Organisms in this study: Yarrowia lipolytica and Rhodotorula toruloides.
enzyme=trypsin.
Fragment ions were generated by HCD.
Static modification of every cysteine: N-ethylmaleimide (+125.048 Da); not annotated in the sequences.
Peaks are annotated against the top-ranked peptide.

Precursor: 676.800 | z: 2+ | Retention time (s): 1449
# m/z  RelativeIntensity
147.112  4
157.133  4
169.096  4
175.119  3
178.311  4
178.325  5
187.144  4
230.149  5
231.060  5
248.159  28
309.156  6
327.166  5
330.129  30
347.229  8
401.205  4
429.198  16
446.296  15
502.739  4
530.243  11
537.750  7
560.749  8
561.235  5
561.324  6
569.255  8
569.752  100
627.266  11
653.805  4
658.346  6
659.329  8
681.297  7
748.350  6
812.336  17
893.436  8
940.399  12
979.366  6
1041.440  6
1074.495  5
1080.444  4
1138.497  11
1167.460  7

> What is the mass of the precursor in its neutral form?
1351.585 Da, from (m/z − 1.00728) × 2.

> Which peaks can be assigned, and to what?
y1 175.119, y6 681.297, y7 812.336, y8 940.399, y9 1041.440, y10 1138.497, y10^2+ 569.752, y11^2+ 627.266, y10-64 1074.495, y10-64^2+ 537.750, y10-18^2+ 560.749, y10-17^2+ 561.235, int. PTQ-18 309.156, int. PTQ 327.166

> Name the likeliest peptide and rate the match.
VDPTQMM(+15.99)GQSSR
Assignment confidence: high, 95%

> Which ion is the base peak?
At m/z 569.752: y10^2+, corresponding to the last 10 residues (PTQMMGQSSR), charge 2+.

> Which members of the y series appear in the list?
y1, y6, y7, y8, y9, y10 and y11.

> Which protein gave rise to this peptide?
RHTO0S20e00650g1_1 (RHTO0S_20e00650g, A0A061BLA5, Rhodotorula toruloides), residues 183 to 194 (shared; other genes: 1).